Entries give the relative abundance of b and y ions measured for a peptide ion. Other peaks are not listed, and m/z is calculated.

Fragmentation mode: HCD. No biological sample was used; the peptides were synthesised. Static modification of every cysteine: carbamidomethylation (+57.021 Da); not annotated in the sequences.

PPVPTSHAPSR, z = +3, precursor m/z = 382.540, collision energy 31
175.119 : 21% <y1>
180.106 : 3% <y3++>
195.113 : 4% <b2>
262.151 : 3% <y2>
284.154 : 13% <y5++>
294.181 : 9% <b3>
327.670 : 10% <y6++>
358.690 : 18% <b7++>
359.204 : 57% <y3>
378.193 : 7% <y7++>
394.208 : 2% <b8++>
426.720 : 100% <y8++>
430.241 : 36% <y4>
476.254 : 8% <y9++>
524.780 : 5% <y10++>
567.300 : 10% <y5>
579.314 : 15% <b6>
654.332 : 14% <y6>
716.373 : 3% <b7>
755.379 : 7% <y7>
852.432 : 43% <y8>

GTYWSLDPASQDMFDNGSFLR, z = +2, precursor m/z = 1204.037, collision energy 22
175.119 : 6% <y1>
288.203 : 3% <y2>
322.140 : 2% <b3>
435.271 : 4% <y3>
508.219 : 11% <b4>
579.325 : 5% <y5>
595.251 : 8% <b5>
601.269 : 3% <y10++>
665.298 : 5% <y11++>
693.368 : 7% <y6>
708.335 : 10% <b6>
792.859 : 9% <y14++>
808.395 : 10% <y7>
823.362 : 33% <b7>
850.373 : 3% <y15++>
950.431 : 7% <y17++>
955.463 : 10% <y8>
991.452 : 7% <b9>
1043.470 : 24% <y18++>
1078.484 : 4% <b10>
1086.504 : 8% <y9>
1125.002 : 10% <y19++>
1175.526 : 2% <y20++>
1201.531 : 12% <y10>
1206.543 : 4% <b11>
1321.570 : 2% <b12>
1329.589 : 8% <y11>
1416.621 : 12% <y12>
1452.610 : 4% <b13>
1487.658 : 5% <y13>
1584.711 : 100% <y14>
1599.678 : 3% <b14>
1699.738 : 36% <y15>
1714.705 : 2% <b15>
1812.822 : 10% <y16>
1828.748 : 2% <b16>
1899.854 : 16% <y17>

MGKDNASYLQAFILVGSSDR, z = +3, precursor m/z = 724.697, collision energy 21
175.119 : 3% <y1>
290.146 : 3% <y2>
367.196 : 4% <y7++>
377.178 : 7% <y3>
423.738 : 3% <y8++>
464.210 : 26% <y4>
490.729 : 3% <b9++>
497.272 : 5% <y9++>
521.231 : 100% <y5>
554.758 : 16% <b10++>
590.277 : 28% <b11++>
596.820 : 5% <y11++>
617.271 : 4% <b6>
620.300 : 70% <y6>
663.811 : 29% <b12++>
720.353 : 33% <b13++>
733.384 : 66% <y7>
776.895 : 26% <b14++>
826.429 : 15% <b15++>
846.468 : 30% <y8>
854.940 : 5% <b16++>
980.451 : 8% <b9>
993.536 : 21% <y9>
1064.573 : 10% <y10>
1108.509 : 3% <b10>
1179.546 : 6% <b11>
1192.632 : 4% <y11>
1326.615 : 6% <b12>

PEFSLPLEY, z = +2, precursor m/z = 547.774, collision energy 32
182.081 : 100% <y1>
227.103 : 45% <b2>
311.124 : 8% <y2>
374.171 : 35% <b3>
461.203 : 28% <b4>
521.261 : 17% <y4>
574.287 : 70% <b5>
671.340 : 18% <b6>

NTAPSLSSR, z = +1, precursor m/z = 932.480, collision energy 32
175.119 : 100% <y1>
287.135 : 26% <b3>
646.352 : 62% <y6>
717.389 : 24% <y7>

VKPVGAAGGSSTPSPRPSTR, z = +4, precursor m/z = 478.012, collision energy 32
175.119 : 7% <y1>
228.171 : 7% <b2>
276.679 : 2% <b6++>
299.835 : 7% <y8+++>
325.223 : 2% <b3>
357.206 : 5% <y6++>
400.722 : 6% <y7++>
449.249 : 92% <y8++>
460.251 : 8% <y4>
499.773 : 27% <y9++>
543.289 : 53% <y10++>
552.350 : 14% <b6>
561.292 : 3% <y18+++>
586.805 : 35% <y11++>
603.990 : 2% <y19+++>
615.315 : 50% <y12++>
623.388 : 4% <b7>
643.826 : 100% <y13++>
679.345 : 23% <y14++>
737.430 : 2% <b9>
743.374 : 23% <y16++>
792.908 : 7% <y17++>
897.490 : 2% <y8>

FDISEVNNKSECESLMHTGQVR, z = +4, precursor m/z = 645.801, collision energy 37
175.119 : 56% <y1>
263.103 : 62% <b2>
274.187 : 10% <y2>
349.191 : 32% <y6++>
402.246 : 9% <y3>
414.711 : 12% <y7++>
459.267 : 38% <y4>
514.769 : 9% <y9++>
560.315 : 100% <y5>
630.625 : 12% <y16+++>
697.374 : 90% <y6>
767.343 : 23% <y13++>
828.414 : 75% <y7>
831.390 : 24% <y14++>
888.412 : 14% <y15++>
941.499 : 10% <y8>
945.433 : 13% <y16++>
1028.531 : 23% <y9>
1317.604 : 13% <y11>
1446.646 : 11% <y12>
1533.678 : 12% <y13>

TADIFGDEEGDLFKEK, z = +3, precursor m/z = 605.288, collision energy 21
147.113 : 1% <y1>
173.092 : 23% <b2>
276.155 : 1% <y2>
288.119 : 12% <b3>
401.203 : 6% <b4>
418.729 : 1% <y7++>
483.251 : 1% <y8++>
547.772 : 1% <y9++>
548.271 : 4% <b5>
551.319 : 1% <y4>
605.285 : 100% <y10++>
605.293 : 100% <b6>
633.796 : 15% <y11++>
707.330 : 42% <y12++>
763.872 : 13% <y13++>
821.386 : 87% <y14++>
836.451 : 1% <y7>
856.904 : 8% <y15++>

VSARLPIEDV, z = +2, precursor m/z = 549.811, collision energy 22
118.086 : 15% <y1>
187.108 : 15% <b2>
233.113 : 73% <y2>
258.145 : 1% <b3>
312.695 : 4% <b6++>
362.156 : 20% <y3>
369.237 : 5% <b7++>
414.246 : 7% <b4>
433.758 : 22% <b8++>
456.761 : 1% <y8++>
475.240 : 2% <y4>
491.272 : 100% <b9++>
500.277 : 3% <y9++>
527.330 : 28% <b5>
572.293 : 17% <y5>
624.383 : 2% <b6>
685.377 : 3% <y6>
737.467 : 40% <b7>
841.478 : 2% <y7>
866.509 : 57% <b8>
912.515 : 10% <y8>
981.536 : 24% <b9>
999.547 : 8% <y9>

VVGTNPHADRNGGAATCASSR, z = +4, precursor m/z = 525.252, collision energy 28
175.119 : 1% <y1>
199.144 : 7% <b2>
256.166 : 1% <b3>
262.151 : 1% <y2>
290.629 : 1% <y5++>
341.153 : 1% <y6++>
349.183 : 1% <y3>
420.220 : 2% <y4>
510.899 : 4% <y15+++>
543.250 : 15% <y16+++>
560.262 : 1% <b17+++>
580.251 : 2% <y5>
581.264 : 4% <y17+++>
604.283 : 2% <y12++>
614.947 : 3% <y18+++>
633.954 : 100% <y19+++>
661.797 : 2% <y13++>
666.977 : 33% <y20+++>
673.832 : 1% <b14++>
681.298 : 2% <y6>
697.315 : 6% <y14++>
709.350 : 1% <b15++>
752.336 : 1% <y7>
765.845 : 4% <y15++>
814.371 : 16% <y16++>
823.373 : 1% <y8>
871.393 : 2% <y17++>
880.394 : 1% <y9>
950.427 : 1% <y19++>
1051.458 : 1% <y11>